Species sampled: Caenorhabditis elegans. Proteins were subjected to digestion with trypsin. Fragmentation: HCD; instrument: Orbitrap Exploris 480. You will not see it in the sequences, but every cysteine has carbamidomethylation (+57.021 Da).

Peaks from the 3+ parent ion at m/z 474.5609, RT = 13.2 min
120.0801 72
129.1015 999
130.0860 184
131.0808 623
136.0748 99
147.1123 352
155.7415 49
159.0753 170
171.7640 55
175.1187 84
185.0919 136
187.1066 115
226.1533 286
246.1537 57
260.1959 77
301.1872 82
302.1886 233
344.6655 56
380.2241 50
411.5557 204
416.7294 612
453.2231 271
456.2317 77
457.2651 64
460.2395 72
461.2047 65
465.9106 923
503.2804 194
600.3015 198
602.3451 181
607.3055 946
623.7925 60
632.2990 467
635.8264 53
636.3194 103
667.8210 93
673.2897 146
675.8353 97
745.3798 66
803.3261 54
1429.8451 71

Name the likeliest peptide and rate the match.
SANRDEM(ox)VDQLK, probability 0.99

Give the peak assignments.
y1-H2O 129.1015 | a2 131.0808 | y10²⁺ 632.2990 | y1 147.1123 | prec-CH4SO³⁺ 453.2231 | y10-CH4SO²⁺ 600.3015 | y4 503.2804 | y1-NH3 130.0860 | y5 602.3451 | b2 159.0753 | b6 673.2897 | y11²⁺ 667.8210 | y2 260.1959 | y10-NH3²⁺ 623.7925

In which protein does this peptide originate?
HID-1 (hid-1, G5EG65), residues 550 to 561.

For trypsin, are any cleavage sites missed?
Missed cleavage count: 1; located after R4.

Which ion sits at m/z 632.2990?
At m/z 632.2990 the ion is y10²⁺, which denotes the last 10 residues (NRDEMVDQLK), charge 2+.

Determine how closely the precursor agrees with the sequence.
The calculated m/z equals 474.5612; accordingly, the error equals -0.5 ppm.